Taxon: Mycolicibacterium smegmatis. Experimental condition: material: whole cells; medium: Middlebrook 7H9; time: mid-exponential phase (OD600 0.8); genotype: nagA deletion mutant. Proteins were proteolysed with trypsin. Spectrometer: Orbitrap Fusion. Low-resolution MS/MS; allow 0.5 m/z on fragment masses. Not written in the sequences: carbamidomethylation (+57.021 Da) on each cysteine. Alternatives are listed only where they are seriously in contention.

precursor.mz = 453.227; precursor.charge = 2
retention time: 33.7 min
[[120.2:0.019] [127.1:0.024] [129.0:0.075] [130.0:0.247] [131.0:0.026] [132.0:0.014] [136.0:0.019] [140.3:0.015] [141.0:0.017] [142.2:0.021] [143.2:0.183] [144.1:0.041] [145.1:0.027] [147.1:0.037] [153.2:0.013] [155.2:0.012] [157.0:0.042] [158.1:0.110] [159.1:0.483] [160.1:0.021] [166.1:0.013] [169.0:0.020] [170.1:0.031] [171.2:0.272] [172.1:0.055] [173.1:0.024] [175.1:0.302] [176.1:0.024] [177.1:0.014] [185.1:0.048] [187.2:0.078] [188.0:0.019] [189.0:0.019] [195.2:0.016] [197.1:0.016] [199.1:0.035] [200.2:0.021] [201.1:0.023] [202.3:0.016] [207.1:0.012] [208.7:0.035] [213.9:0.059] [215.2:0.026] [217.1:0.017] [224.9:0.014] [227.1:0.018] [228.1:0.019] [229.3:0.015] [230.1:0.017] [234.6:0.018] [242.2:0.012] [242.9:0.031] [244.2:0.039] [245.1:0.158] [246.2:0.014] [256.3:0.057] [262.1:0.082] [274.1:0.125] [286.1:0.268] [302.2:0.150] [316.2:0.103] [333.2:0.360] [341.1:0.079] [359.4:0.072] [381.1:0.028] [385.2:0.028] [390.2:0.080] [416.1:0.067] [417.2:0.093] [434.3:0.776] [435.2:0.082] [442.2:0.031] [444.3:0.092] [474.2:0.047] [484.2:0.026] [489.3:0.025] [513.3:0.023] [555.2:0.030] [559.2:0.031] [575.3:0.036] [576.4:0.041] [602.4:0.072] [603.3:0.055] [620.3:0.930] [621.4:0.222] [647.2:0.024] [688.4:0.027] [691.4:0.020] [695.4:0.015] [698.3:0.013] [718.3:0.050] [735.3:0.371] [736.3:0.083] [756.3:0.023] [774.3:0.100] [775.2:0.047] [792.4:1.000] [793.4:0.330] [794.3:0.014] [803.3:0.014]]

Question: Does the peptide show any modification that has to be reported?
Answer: None to report.

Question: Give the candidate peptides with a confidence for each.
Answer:
* LGDWTASR (secure, 99%)

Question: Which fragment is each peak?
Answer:
| m/z | ion |
|---|---|
| 143.2 | a2 |
| 158.1 | y1-NH3 |
| 159.1 | immonium W |
| 171.2 | b2 |
| 175.1 | y1 |
| 244.2 | y2-H2O |
| 245.1 | y2-NH3 |
| 262.1 | y2 |
| 286.1 | b3 |
| 316.2 | y3-NH3 |
| 333.2 | y3 |
| 417.2 | y4-NH3 |
| 434.3 | y4 |
| 435.2 | y4 isotope |
| 555.2 | b5-H2O |
| 620.3 | y5 |
| 621.4 | y5 isotope |
| 718.3 | y6-NH3 |
| 735.3 | y6 |
| 736.3 | y6 isotope |
| 774.3 | y7-H2O |
| 775.2 | y7-H2O isotope |
| 792.4 | y7 |
| 793.4 | y7 isotope |

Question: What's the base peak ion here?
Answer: m/z 792.4 is labelled y7, which refers to the last 7 residues (GDWTASR), charge 1+.

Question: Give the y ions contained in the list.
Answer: y1, y2, y3, y4, y5, y6 and y7.

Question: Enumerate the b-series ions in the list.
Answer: b2 and b3.